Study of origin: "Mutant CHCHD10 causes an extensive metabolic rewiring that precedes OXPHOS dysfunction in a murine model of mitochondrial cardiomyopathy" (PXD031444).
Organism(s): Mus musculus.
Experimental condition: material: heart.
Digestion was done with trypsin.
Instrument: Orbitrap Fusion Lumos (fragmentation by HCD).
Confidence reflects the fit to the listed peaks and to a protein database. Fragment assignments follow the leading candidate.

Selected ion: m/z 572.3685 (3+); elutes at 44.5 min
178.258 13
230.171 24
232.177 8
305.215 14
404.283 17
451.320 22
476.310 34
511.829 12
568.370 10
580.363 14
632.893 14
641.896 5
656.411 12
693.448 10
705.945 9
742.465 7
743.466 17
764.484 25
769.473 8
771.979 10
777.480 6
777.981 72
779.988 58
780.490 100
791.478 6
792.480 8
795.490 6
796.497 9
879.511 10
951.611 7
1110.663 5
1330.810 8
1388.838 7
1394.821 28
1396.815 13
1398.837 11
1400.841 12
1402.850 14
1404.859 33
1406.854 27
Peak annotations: 451.32 is y1; 580.36 is y2; 693.45 is y3; 764.48 is y4; 879.51 is y5; 656.41 is y6^2; 404.28 is b1; 951.61 is b3; 476.31 is b3^2; 511.83 is b4^2; 568.37 is b5^2; 632.89 is b6^2; 305.22 is tag ion
First choice: [TMTpro]-VK[TMTpro]DALEK[TMTpro] (99%)
Mods: a TMTpro tag on the N-terminus, a TMTpro tag on K2 and a TMTpro tag on K7; Formula: C59[13C]21H138N12[15N]6O21; Theoretical neutral mass: 1714.0811 Da; Backbone bonds with an ion: 6 of 6